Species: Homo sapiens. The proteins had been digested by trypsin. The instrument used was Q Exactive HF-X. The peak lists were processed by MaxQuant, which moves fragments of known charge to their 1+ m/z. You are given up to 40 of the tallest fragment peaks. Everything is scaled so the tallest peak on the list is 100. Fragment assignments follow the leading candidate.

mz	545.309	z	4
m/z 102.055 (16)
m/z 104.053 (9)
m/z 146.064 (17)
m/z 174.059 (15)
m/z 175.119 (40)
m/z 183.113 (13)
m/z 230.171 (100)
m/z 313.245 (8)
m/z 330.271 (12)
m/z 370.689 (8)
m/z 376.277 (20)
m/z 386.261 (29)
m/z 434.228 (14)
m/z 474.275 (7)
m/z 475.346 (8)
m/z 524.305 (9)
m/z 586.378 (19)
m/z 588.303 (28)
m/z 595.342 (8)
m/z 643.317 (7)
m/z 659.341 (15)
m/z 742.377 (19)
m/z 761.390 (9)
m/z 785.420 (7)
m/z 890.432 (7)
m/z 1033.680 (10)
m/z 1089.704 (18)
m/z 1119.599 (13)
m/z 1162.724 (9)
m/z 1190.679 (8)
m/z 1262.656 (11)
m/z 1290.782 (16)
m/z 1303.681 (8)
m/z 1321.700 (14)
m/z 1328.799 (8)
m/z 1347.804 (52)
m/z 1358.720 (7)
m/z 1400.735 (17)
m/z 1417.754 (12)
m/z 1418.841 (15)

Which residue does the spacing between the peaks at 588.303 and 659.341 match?
It works out to 71.038, which fits alanine (A) (residue mass 71.037).

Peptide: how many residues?
The peptide is 16 residues long.

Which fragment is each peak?
y1 +K(tmt) (376.277), y2 +V (475.346), y5 +K(tmt)SN (1033.680), y6 +E (1162.724), y8 +GA (1290.782), y9 +G (1347.804), y10 +A (1418.841), b2 +(tmt)-M(ox)G (434.228), b4 +PG (588.303), b5 +A (659.341), b4-CH4SO (524.305), b5-CH4SO (595.342), b6-H2O (742.377), imm(E) (102.055), imm(M) (104.053), intact tag (230.171)

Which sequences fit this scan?
(tmt)-M(ox)GPGATAGGAEK(tmt)SNVK(tmt), probability 99%

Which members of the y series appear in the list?
y1, y2, y5, y6, y8, y9 and y10.

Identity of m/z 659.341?
Ion: b5. m/z: 659.341. Corresponds to the first 5 residues (MGPGA), charge 1+.

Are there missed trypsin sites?
1, located after K12.